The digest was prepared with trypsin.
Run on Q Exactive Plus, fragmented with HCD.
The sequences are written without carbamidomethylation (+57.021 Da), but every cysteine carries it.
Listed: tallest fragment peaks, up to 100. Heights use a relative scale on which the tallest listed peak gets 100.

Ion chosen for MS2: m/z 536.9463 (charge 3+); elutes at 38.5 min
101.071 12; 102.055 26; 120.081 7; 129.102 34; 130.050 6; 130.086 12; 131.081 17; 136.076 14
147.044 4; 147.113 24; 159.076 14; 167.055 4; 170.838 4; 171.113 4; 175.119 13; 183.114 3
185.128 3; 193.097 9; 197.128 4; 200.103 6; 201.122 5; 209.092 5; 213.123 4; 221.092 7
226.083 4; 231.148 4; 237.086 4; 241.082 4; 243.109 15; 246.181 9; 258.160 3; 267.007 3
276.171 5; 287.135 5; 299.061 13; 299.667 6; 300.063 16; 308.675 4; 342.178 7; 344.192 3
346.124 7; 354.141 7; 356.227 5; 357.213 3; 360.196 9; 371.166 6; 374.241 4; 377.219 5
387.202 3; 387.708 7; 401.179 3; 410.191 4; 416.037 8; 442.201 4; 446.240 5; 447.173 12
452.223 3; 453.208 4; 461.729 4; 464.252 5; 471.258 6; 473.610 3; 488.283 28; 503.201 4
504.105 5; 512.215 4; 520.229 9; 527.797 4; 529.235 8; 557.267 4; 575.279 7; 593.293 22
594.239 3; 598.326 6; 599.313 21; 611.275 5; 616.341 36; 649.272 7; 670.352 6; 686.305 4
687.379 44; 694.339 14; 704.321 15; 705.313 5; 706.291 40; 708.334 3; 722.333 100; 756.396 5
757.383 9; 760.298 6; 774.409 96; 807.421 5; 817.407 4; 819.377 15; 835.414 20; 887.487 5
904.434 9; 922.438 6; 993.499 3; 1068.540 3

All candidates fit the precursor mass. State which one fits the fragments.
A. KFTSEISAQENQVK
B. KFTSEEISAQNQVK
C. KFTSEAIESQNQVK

Candidate B. Per candidate, the matched b and y ions number 9 for A, 20 for B and 11 for C.

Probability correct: 0.99
Assigned peaks: 722.333 = b6, 774.409 = y7, 687.379 = y6, 616.341 = y5, 129.102 = y1-H2O, 488.283 = y4, 102.055 = immonium E, 147.113 = y1, 593.293 = b5, 599.313 = y5-NH3, 835.414 = b7, 131.081 = internal SA-CO, 243.109 = internal QN, 704.321 = b6-H2O, 159.076 = internal SA, 694.339 = a6, 130.086 = y1-NH3, 447.173 = internal TSEE, 101.071 = immonium Q, 246.181 = y2, 904.434 = b8-H2O, 360.196 = b3-NH3, 757.383 = y7-NH3, 387.708 = y7++, 342.178 = internal NQV, 346.124 = internal SEE, 575.279 = b5-H2O, 120.081 = immonium F, 670.352 = y6-NH3, 200.103 = internal AQ, 371.166 = internal QNQ, 922.438 = b8, 471.258 = y4-NH3, 756.396 = y7-H2O, 464.252 = b4, 377.219 = b3, 887.487 = y8, 276.171 = b2, 287.135 = internal SAQ, 705.313 = b6-NH3, 807.421 = a7, 201.122 = internal IS, 356.227 = y3-H2O, 446.240 = b4-H2O, 374.241 = y3, 453.208 = b8-NH3++, 442.201 = internal AQNQ, 461.729 = b8++, 817.407 = b7-H2O, 308.675 = y5++, 357.213 = y3-NH3, 183.114 = internal IS-H2O, 401.179 = internal SAQN, 344.192 = y6++, 993.499 = b9, 258.160 = b2-H2O